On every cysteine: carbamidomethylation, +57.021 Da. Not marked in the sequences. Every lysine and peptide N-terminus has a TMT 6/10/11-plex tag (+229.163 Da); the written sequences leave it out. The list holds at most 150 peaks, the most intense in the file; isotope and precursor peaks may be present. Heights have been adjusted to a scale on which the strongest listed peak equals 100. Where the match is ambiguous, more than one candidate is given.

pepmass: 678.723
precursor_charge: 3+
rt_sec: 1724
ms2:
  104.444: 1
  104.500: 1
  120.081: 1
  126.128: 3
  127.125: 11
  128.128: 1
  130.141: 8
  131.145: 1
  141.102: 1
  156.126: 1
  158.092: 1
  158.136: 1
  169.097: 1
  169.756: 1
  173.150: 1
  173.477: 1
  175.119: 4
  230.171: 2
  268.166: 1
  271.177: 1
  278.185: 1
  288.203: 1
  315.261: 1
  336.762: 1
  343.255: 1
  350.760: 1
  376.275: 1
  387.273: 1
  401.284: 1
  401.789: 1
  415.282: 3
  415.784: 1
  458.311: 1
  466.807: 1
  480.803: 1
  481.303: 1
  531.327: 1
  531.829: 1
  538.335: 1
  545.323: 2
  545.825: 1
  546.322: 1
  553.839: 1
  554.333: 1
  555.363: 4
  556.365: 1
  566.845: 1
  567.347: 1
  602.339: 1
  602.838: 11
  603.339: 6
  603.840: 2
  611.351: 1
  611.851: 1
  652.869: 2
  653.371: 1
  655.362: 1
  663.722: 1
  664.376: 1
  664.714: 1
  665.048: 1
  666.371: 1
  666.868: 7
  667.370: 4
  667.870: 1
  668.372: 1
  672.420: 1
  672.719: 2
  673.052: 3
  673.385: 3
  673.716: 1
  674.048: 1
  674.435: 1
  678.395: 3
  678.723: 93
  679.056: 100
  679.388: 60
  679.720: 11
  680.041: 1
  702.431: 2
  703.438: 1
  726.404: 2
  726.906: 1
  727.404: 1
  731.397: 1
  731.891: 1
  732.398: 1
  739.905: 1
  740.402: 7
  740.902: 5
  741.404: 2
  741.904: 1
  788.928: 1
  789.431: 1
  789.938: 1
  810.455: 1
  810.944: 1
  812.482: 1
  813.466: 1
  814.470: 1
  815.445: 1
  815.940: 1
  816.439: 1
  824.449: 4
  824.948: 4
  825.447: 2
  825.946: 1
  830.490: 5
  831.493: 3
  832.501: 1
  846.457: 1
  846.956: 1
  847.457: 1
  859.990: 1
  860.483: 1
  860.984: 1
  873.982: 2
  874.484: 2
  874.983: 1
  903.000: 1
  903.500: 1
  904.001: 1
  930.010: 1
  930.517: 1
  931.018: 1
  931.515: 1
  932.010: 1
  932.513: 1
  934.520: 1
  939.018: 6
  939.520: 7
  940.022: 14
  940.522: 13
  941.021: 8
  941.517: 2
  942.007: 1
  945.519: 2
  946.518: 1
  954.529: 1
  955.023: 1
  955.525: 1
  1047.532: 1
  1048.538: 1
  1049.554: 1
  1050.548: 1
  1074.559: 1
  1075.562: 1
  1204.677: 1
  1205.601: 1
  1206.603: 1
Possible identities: {"LKEMEDQFPAVIR": "very strong, 99%"}
Modified residues: only the fixed ones | Formula: C86[13C]8H154N20[15N]2O25S | Calculated mass: 2033.1385 Da | Bonds covered: 12 of 12 | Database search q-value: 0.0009 | Observed mass: 2033.147 Da | Order not fixed by the main ion series: none
Matched peaks:
immonium F: 120.081
reporter ion: 126.128
reporter ion: 127.125
reporter ion: 128.128
reporter ion: 130.141
reporter ion: 131.145
int PA-CO: 141.102
y(1)-NH3: 158.092
int PA: 169.097
y(1): 175.119
intact tag: 230.171
int PAV: 268.166
y(2)-NH3: 271.177
y(5)++: 278.185
y(2): 288.203
a(1): 315.261
b(1): 343.255
b(2)++: 350.760
y(3): 387.273
b(3)++: 415.282
b(3)++ isotope: 415.784
y(4): 458.311
b(4)++: 480.803
b(4)++ isotope: 481.303
y(5)-NH3: 538.335
b(5)++: 545.323
b(5)++ isotope: 545.825
b(5)++ 2nd isotope: 546.322
y(5): 555.363
y(5) isotope: 556.365
b(6)++: 602.838
b(6)++ isotope: 603.339
b(6)++ 2nd isotope: 603.840
b(7)++: 666.868
b(7)++ isotope: 667.370
b(7)++ 2nd isotope: 667.870
b(7)++ 3rd isotope: 668.372
prec-H2O+++: 672.719
prec-NH3+++: 673.052
prec-NH3+++ isotope: 673.385
prec-NH3+++ 2nd isotope: 673.716
prec-NH3+++ 3rd isotope: 674.048
prec+++: 678.723
prec+++ isotope: 679.056
prec+++ 2nd isotope: 679.388
prec+++ 3rd isotope: 679.720
y(6): 702.431
y(6) isotope: 703.438
b(8)-H2O++: 731.397
b(8)-NH3++: 731.891
b(8)-NH3++ isotope: 732.398
b(8)++: 740.402
b(8)++ isotope: 740.902
b(8)++ 2nd isotope: 741.404
b(8)++ 3rd isotope: 741.904
b(9)++: 788.928
b(9)++ isotope: 789.431
b(9)++ 2nd isotope: 789.938
y(7)-NH3: 813.466
y(7)-NH3 isotope: 814.470
b(10)-H2O++: 815.445
b(10)-NH3++: 815.940
b(10)-NH3++ isotope: 816.439
b(10)++: 824.449
b(10)++ isotope: 824.948
b(10)++ 2nd isotope: 825.447
b(10)++ 3rd isotope: 825.946
y(7): 830.490
y(7) isotope: 831.493
y(7) 2nd isotope: 832.501
y(12)++: 846.457
y(12)++ isotope: 846.956
y(12)++ 2nd isotope: 847.457
b(11)++: 873.982
b(11)++ isotope: 874.484
b(11)++ 2nd isotope: 874.983
b(12)++: 930.517
b(12)++ isotope: 931.018
b(12)++ 2nd isotope: 931.515
b(12)++ 3rd isotope: 932.010
y(8): 945.519
y(8) isotope: 946.518
y(9): 1074.559
y(9) isotope: 1075.562
b(6): 1204.677
y(10): 1205.601
y(10) isotope: 1206.603

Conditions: Sample from Chlamydomonas reinhardtii. Experimental condition: material: extracellular vesicles from culture medium. Digestion was done with trypsin. Fragmentation: HCD; instrument: Orbitrap Fusion.